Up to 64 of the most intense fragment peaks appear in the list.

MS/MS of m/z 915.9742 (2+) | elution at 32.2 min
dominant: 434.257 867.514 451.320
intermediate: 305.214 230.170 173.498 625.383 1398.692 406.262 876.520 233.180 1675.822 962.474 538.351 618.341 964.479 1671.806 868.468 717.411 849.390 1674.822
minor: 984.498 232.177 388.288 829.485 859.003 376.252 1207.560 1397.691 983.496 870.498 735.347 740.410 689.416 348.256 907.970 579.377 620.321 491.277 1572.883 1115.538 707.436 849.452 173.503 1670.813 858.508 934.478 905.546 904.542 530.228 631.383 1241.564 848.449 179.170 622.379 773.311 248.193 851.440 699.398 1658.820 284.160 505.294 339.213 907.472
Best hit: (tmtpro)-EPSVMDQDSSK(tmtpro) (very high, 99%)
Molecular formula: C64[13C]14H129N15[15N]4O28S
Backbone bonds with an ion: 9 of 10
Protein: E3 ubiquitin-protein ligase Praja-2 (Pja2, Q63364)
Neutral mass: 1829.934 Da
Peak labels:
284.160 PSV internal
305.214 cleaved tag
406.262 a1
434.257 b1
451.320 y1
530.228 PSVMD internal
538.351 y2
618.341 b3
625.383 y3
689.416 a4
699.398 b4-18
717.411 b4
740.410 y4
848.449 b5
851.440 y5-17
868.468 y5
983.496 y6
984.498 y6 iso1
1397.691 y10

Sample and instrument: The sample derives from Rattus norvegicus. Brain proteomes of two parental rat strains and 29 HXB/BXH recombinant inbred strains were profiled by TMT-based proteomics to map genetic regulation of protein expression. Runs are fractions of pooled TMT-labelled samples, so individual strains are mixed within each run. The protease used was trypsin. Instrument: Orbitrap Fusion (fragmentation by HCD).